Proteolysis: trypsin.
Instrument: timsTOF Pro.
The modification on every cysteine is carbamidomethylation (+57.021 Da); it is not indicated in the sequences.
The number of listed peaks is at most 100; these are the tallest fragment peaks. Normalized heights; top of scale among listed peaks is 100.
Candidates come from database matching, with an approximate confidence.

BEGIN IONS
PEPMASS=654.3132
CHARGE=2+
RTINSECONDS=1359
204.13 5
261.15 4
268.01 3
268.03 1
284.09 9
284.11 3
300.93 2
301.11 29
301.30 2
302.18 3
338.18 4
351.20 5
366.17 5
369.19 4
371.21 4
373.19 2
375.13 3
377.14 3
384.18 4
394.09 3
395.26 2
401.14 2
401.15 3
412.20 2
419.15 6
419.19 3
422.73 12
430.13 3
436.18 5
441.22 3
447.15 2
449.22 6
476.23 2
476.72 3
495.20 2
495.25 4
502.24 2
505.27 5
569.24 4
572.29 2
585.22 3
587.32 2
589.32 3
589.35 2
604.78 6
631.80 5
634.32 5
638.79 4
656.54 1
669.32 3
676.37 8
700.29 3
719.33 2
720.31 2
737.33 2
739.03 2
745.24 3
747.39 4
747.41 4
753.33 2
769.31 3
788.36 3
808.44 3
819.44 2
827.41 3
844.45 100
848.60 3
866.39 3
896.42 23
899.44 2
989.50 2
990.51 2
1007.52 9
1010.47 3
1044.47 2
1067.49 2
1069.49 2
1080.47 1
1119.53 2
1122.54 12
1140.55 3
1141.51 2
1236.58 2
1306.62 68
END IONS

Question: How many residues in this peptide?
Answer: It contains 13 residues.

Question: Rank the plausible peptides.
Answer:
1) ANDYPASLSGGQK, firm

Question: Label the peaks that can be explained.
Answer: y9 844.45, b3 301.11, y9^2 422.73, y11 1122.54, y10 1007.52, b3-NH3 284.09, y7 676.37, y8 747.41, y4-H2O 371.21, y10-H2O^2 495.25, y6 589.32, int YPAS 419.19, y9-NH3 827.41, y6-NH3 572.29, y10-H2O 989.50, y12 1236.58, b4-NH3 447.15

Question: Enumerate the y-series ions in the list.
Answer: y6, y7, y8, y9, y10, y11 and y12.

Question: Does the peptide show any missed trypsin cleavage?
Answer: No, none.

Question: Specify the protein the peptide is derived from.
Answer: D-methionine ABC transporter, ATP-binding protein (BKM63_19335, A0A1J7BNV1), residues 134 to 146; it is shared, with other genes numbering 1.

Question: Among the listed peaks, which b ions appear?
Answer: b3.